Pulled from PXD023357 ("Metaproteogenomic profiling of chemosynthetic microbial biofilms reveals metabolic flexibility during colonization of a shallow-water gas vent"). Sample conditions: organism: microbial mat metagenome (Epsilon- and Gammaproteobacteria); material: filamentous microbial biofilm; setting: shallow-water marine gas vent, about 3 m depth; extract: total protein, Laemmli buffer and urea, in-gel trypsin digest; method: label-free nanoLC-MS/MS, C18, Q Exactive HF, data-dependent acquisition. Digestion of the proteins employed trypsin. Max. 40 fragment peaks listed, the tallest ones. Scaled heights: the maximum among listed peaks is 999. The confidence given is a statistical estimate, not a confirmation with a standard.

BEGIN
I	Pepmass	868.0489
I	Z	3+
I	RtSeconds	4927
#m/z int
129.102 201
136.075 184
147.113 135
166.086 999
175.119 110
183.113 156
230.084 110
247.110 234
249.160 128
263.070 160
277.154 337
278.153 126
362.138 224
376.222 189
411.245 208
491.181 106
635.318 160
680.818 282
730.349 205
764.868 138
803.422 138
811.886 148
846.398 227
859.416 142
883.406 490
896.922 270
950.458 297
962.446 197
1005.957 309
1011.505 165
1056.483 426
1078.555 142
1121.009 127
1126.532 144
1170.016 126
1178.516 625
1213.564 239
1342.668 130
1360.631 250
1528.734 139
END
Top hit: VM[Oxidation]DETSMTYGETYKSEVTGAQMK, probability 99%
Formula: C108H172N26O42S3
Calculated monoisotopic mass: 2601.1285 Da
Matched intensity: 53%
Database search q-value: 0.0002
Observed mass: 2601.125 Da
Marked peaks: 129.102 [y1-H2O], 136.075 [imm. Y], 147.113 [y1], 183.113 [b2-CH4SO], 247.110 [b2], 263.070 [internal-M[Oxidation]D], 278.153 [y2], 362.138 [b3], 491.181 [b4], 635.318 [y6], 764.868 [y14^2+], 846.398 [y15^2+], 896.922 [y16^2+], 950.458 [y9], 962.446 [y17^2+], 1005.957 [y18^2+], 1056.483 [y19^2+], 1078.555 [y10], 1121.009 [y20^2+], 1170.016 [y21-NH3^2+], 1178.516 [y21^2+], 1342.668 [y12], 1528.734 [y14]